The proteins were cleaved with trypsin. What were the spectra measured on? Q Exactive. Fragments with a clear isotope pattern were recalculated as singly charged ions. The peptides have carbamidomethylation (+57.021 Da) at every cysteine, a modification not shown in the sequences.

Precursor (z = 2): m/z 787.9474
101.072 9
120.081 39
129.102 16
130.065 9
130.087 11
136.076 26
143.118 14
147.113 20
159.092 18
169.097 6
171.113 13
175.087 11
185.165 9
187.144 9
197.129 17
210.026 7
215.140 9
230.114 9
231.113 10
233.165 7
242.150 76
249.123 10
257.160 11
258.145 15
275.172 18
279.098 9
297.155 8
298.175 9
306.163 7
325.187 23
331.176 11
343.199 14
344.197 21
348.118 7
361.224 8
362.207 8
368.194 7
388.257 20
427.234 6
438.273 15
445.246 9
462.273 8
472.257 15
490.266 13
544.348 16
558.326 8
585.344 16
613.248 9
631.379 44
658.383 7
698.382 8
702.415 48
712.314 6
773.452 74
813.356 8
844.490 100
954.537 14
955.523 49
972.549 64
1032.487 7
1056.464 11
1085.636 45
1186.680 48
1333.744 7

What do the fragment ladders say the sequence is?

The uncharged mass of the precursor at m/z 787.9474 (2+) is 1573.880 Da.

Beginning at water plus a proton (19.018), read the y ions from the C-terminus:
y1 147.113: +128.095 = K
y2 275.172: +128.059 = Q
y3 388.257: +113.085 = L/I
y ion 544.348: +156.091 = maybe R, or G + V; order not shown
y ion 631.379: +87.031 = S
y ion 702.415: +71.036 = A
y ion 773.452: +71.037 = A
y ion 844.490: +71.038 = A
y ion 972.549: +128.059 = Q
y ion 1085.636: +113.087 = L/I
y ion 1186.680: +101.044 = T
y ion 1333.744: +147.064 = F
Last y ion to MH+: 241.14 = maybe L/I + Q; order not shown

b ladder as read from the N-terminus, with a proton (1.007) as the base:
b ion 242.150: +241.143 = maybe L/I + Q; order not shown
b ion 490.266: +248.116 = maybe F + T; order not shown

What the steps support is {241.143}FTLQAAAS{156.091}LQK; they leave the rest open. Each L may be isoleucine.

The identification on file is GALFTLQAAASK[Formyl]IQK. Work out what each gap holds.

241.143: GAL, 241.143 by calculation
156.091: K[Formyl], 156.090 by calculation
The peptide's calculated mass is 1573.883 Da.

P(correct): 90%
Explained peaks:
- 101.072: a2
- 120.081: immonium F
- 129.102: y1-H2O
- 130.087: y1-NH3
- 147.113: y1
- 187.144: int TL-CO
- 197.129: int TL-H2O
- 215.140: int TL
- 230.114: int AAS
- 231.113: int FT-H2O
- 242.150: b3
- 249.123: int FT
- 257.160: y2-H2O
- 258.145: y2-NH3
- 275.172: y2
- 325.187: int TLQ-H2O
- 343.199: int TLQ
- 344.197: int LFT-H2O
- 362.207: int LFT
- 388.257: y3
- 462.273: a5
- 472.257: b5-H2O
- 490.266: b5
- 544.348: y4
- 585.344: b6-H2O
- 631.379: y5
- 702.415: y6
- 773.452: y7
- 844.490: y8
- 954.537: y9-H2O
- 955.523: y9-NH3
- 972.549: y9
- 1085.636: y10
- 1186.680: y11
- 1333.744: y12